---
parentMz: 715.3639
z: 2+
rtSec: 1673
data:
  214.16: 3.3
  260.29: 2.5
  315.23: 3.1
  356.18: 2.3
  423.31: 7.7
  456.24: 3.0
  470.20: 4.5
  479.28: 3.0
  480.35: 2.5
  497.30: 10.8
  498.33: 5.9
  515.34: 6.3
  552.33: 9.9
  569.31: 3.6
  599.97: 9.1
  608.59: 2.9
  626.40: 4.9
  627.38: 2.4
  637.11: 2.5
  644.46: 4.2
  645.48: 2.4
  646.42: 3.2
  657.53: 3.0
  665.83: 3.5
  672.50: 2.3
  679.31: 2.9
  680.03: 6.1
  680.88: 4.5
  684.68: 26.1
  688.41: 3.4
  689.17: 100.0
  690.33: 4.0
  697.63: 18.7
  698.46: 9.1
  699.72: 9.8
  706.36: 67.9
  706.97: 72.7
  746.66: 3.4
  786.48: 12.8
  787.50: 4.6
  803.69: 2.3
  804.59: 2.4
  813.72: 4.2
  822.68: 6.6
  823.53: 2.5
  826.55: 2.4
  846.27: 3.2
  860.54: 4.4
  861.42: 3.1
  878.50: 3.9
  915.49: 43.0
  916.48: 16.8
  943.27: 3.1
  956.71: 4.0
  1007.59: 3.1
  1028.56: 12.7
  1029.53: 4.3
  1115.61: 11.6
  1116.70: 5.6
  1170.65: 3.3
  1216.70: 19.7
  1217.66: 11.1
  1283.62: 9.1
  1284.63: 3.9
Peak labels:
260.29 → y2+
423.31 → y3+
552.33 → y4+
786.48 → y6+
915.49 → y7+
1028.56 → y8+
1115.61 → y9+
1216.70 → y10+
665.83 → y11++
214.16 → b2+
315.23 → b3+
515.34 → b5+
644.46 → b6+
878.50 → b8+
1007.59 → b9+
1170.65 → b10+
1283.62 → b11+
599.97 → y10-H2O++
497.30 → b5-H2O+
626.40 → b6-H2O+
860.54 → b8-H2O+
706.36 → precursor-H2O++
787.50 → y6+ isotope
916.48 → y7+ isotope
1029.53 → y8+ isotope
1116.70 → y9+ isotope
1217.66 → y10+ isotope
1284.63 → b11+ isotope
Proposed peptide: VNTSIEAYEYIK - 99%
PTMs: none; Elemental formula: C65H100N14O22; Precursor error: -0.3 ppm; Share of listed intensity explained: 47%; Observed mass: 1428.713 Da

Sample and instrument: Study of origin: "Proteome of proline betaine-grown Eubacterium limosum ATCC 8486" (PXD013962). The biological source of the sample is Eubacterium limosum. Sample details: strain: ATCC 8486; material: cells; medium: defined medium with 50 mM proline betaine; treatment: growth substrate proline betaine. Digestion was done with trypsin. Which instrument? Orbitrap Fusion. MS2 resolution: low (0.5 m/z tolerance).